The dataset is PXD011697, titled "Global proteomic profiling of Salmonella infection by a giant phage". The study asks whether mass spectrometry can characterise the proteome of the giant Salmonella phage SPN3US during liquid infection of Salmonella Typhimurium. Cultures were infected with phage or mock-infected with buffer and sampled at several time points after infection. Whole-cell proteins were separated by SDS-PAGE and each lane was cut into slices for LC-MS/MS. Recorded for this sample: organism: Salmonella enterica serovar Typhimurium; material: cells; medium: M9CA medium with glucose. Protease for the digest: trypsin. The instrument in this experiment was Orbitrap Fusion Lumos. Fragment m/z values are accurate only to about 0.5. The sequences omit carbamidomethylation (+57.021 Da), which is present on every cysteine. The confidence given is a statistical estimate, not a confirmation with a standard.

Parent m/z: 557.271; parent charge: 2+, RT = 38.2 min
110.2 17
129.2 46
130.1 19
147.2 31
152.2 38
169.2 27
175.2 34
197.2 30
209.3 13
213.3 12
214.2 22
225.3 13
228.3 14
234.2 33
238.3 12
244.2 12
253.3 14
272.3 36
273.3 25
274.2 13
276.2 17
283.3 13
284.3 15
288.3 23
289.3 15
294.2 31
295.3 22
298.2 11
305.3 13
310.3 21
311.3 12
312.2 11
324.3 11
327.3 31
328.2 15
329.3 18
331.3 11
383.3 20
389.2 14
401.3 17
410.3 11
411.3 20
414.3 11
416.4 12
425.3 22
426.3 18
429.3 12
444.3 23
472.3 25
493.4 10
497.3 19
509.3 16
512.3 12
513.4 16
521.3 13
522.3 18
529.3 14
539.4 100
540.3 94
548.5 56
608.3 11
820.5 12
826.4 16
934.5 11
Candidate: (+42.01)-HNIVVCDSK (0.85) / other (0.15)
Mods: acetylation on the N-terminus; Intensity explained: 24%; Precursor neutral mass: 1112.527 Da
Fragment annotation: imm. H 110.2, y1-H2O 129.2, y1 147.2, a1 152.2, y2 234.2, b2-H2O 276.2, b2 294.2, b3-H2O 389.2, y4 509.3, parent-H2O 2+ 548.5, y5 608.3, y7 820.5, y8 934.5